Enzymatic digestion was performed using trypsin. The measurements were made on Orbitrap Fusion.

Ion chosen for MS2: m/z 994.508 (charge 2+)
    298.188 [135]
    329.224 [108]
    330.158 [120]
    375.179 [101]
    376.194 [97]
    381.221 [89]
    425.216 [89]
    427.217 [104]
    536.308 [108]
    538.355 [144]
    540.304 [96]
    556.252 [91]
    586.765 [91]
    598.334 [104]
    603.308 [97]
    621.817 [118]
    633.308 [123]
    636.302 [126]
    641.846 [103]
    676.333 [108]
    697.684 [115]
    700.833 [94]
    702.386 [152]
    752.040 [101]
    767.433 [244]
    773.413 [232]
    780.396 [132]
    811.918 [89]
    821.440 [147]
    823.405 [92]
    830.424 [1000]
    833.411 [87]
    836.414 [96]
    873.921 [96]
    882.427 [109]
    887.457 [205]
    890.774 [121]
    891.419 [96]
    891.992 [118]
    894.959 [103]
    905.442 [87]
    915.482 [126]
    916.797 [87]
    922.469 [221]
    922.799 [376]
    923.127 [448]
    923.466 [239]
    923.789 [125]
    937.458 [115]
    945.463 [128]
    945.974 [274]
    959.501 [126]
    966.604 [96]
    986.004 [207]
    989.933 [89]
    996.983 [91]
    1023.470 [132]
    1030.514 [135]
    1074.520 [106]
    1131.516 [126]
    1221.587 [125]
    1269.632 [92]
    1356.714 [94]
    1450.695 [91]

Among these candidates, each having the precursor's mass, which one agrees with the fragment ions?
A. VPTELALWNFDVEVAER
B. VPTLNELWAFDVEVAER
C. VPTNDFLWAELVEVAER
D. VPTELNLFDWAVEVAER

Answer: D
Ion types: b and y; matched: 4 for A, 4 for B, 2 for C and 9 for D.

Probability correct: 0.99
Peak assignments: 427.217 (b4+), 540.304 (b5+), 603.308 (y5+), 702.386 (y6+), 767.433 (b7+), 773.413 (y7+), 887.457 (y15-H2O++), 959.501 (y8+), 986.004 (precursor-NH3++), 1074.520 (y9+), 1221.587 (y10+), 1269.632 (b11-NH3+)